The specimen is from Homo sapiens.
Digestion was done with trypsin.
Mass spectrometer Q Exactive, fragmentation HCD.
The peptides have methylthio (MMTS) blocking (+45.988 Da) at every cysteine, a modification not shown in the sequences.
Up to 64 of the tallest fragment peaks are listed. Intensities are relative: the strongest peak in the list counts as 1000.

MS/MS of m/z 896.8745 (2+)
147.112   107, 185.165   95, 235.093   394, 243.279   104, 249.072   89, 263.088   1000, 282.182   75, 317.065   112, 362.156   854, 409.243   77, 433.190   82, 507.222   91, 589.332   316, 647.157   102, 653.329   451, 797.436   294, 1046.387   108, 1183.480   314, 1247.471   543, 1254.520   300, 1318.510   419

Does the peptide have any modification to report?
Yes (oxidation on M12).

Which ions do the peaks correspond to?
263.088	b2
362.156	b3
1247.471	y10
653.329	y5
1318.510	y11
235.093	a2
589.332	y5-CH4SO
1183.480	y10-CH4SO
1046.387	y8
147.112	y1
507.222	PM[+15.9949]YV internal
249.072	CV internal
433.190	CVLA internal
409.243	y3

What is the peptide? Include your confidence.
#1 LCVLASNCDEPM[+15.9949]YVK - 0.95